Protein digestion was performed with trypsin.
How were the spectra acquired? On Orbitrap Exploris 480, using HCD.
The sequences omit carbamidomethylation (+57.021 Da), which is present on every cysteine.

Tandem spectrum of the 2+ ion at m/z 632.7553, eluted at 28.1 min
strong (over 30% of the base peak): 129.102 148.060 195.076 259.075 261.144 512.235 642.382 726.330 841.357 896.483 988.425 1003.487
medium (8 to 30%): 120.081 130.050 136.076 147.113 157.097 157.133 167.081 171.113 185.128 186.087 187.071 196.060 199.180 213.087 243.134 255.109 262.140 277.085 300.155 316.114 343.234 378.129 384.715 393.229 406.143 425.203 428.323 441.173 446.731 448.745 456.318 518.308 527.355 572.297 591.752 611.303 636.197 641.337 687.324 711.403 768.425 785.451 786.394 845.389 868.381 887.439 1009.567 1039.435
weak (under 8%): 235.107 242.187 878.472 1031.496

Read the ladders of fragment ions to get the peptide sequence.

Charge 2+ and m/z 632.7553 put the neutral mass of the precursor at 1263.496 Da.

The y series is read from the C-terminus and starts from water plus a proton (19.018):
y1 147.113: +128.095 = K
y2 262.140: +115.027 = D
y3 425.203: +163.063 = Y
y4 512.235: +87.032 = S
y5 611.303: +99.068 = V
y6 726.330: +115.027 = D
y7 841.357: +115.027 = D
y8 988.425: +147.068 = F
From the final y ion to the whole peptide (MH+): 276.08 = maybe E + M(+15.99); order not shown

That gives {276.08}FDDVSYDK; these steps do not settle the rest.

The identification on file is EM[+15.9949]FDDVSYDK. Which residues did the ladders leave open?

276.08: EM[+15.9949], 276.078 by calculation
Its calculated mass is 1263.497 Da, and the precursor gives 1263.496.

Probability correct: 99%
Annotation: 147.113 (y1); 262.140 (y2); 425.203 (y3); 512.235 (y4); 611.303 (y5); 726.330 (y6); 841.357 (y7); 988.425 (y8); 277.085 (b2); 129.102 (y1-H2O); 213.087 (b2-CH4SO); 259.075 (b2-H2O); 406.143 (b3-H2O); 636.197 (b5-H2O); 378.129 (int. FDD); 120.081 (imm(F)); 136.076 (imm(Y))